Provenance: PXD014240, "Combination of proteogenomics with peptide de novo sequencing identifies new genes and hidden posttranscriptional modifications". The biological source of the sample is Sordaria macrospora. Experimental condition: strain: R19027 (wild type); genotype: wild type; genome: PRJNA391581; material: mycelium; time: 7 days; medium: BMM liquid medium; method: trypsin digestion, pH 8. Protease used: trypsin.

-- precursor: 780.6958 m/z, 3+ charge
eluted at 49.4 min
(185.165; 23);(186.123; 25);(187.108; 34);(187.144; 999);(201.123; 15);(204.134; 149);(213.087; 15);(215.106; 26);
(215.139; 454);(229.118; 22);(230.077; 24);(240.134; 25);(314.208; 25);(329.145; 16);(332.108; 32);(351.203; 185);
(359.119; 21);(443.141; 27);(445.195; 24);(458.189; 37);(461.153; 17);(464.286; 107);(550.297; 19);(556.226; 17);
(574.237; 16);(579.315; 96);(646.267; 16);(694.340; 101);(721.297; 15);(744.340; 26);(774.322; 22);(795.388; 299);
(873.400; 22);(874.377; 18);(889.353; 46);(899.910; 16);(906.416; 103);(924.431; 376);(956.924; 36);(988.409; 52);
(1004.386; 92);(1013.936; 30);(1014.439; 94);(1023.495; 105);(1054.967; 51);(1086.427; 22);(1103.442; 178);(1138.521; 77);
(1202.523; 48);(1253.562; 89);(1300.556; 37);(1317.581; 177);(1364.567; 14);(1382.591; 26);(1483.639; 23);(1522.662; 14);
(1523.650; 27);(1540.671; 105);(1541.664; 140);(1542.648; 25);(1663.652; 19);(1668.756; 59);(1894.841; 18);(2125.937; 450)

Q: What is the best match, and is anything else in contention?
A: TLVDNEKGTEDDVETDDLFGK, very high, 99%

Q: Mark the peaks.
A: 187.144: a2; 215.139: b2; 2125.937: y19; 924.431: y8; 795.388: y7; 351.203: y3; 1317.581: b12; 204.134: y2; 1541.664: y14 M+1; 464.286: y4; 1540.671: y14; 1023.495: y9; 906.416: y8-H2O; 694.340: y6; 579.315: y5; 1253.562: y11; 1138.521: y10; 1668.756: y15; 1054.967: y19-NH3++; 458.189: int VDNE; 1300.556: b12-NH3; 187.108: y2-NH3; 332.108: int TDD; 1013.936: y18++; 1523.650: y14-NH3; 1382.591: y12; 314.208: b3; 186.123: y2-H2O; 230.077: int DN; 445.195: int DVET; 1483.639: y13; 229.118: int VE; 359.119: int DNE; 461.153: int TEDD; 329.145: int VDN; 201.123: int VE-CO; 1522.662: y14-H2O

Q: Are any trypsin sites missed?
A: The number of missed sites is 1: after K7.

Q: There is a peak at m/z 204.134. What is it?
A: m/z 204.134 corresponds to y2, i.e. the last 2 residues (GK), charge 1+.